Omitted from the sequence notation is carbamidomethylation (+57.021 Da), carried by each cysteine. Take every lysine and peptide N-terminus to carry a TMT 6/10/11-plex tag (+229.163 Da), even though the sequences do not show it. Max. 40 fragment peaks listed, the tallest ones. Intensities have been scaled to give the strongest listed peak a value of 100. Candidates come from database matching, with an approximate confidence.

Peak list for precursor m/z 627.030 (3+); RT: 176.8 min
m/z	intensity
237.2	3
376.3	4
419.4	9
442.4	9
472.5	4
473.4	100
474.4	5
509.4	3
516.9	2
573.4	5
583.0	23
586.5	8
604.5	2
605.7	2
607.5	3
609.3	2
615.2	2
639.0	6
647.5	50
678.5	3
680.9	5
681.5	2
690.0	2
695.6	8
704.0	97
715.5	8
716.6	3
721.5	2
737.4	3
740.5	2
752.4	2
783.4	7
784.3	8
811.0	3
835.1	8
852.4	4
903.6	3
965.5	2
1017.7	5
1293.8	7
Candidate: VLPSNYNFEIPK
Conf.: 99%
Lower-ranked matches: none close
Modifications: only the fixed ones
Elemental formula: C83[13C]8H141N17[15N]2O23
Bond coverage: 8 of 11
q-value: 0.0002
Species: Homo sapiens
Measured neutral mass: 1878.068 Da
Interpreted peaks:
237.2  y_2^2
376.3  y_1
442.4  b_2
473.4  y_2
474.4  y_2 iso1
509.4  b_7^2
583.0  b_8^2
586.5  y_3
647.5  b_9^2
704.0  b_10^2
715.5  y_4
716.6  y_4 iso1
740.5  b_5
903.6  b_6
1017.7  b_7
1293.8  b_9

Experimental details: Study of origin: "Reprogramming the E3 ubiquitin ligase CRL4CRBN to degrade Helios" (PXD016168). Sample: Homo sapiens. Recorded for this sample: run type: fraction series; strain: Jurkat; material: cells; health: T-cell acute lymphoblastic leukemia cell line; time: 4 hours; tmt channels: vehicle (DMSO) x3, ALV1 1 µM, ALV2 1 µM; fraction: 20. Digestion of the proteins employed trypsin. Mass spectrometer: Orbitrap Fusion Lumos. Fragmentation method: CID. MS2 resolution: low (0.5 m/z tolerance).